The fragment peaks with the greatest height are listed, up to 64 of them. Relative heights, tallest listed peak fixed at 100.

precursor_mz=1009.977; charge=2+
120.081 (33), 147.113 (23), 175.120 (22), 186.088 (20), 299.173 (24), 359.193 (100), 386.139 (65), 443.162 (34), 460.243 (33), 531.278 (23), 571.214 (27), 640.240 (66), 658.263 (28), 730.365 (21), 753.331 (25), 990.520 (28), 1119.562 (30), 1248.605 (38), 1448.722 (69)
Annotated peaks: 359.193 y3, 1448.722 y13, 640.240 b6-H2O, 386.139 b3, 1248.605 y11, 443.162 b4, 460.243 y4, 120.081 imm F, 1119.562 y10, 990.520 y9, 658.263 b6, 571.214 b5, 753.331 b7-H2O, 299.173 int IGQ, 531.278 y5, 147.113 y1, 730.365 y7, 186.088 int GQ
First choice: C(+39.99)EIGQSLEEFLAQATPDK 70%

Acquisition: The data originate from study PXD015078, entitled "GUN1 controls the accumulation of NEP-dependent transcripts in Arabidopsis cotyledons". The sample analysed here came from Arabidopsis thaliana. The sample: strain: Col-0; genotype: wild type; material: seedlings (cotyledons); treatment: lincomycin; time: 6 days after sowing; extract: soluble protein fraction. For digestion, trypsin was used. The peptides were measured on Q Exactive.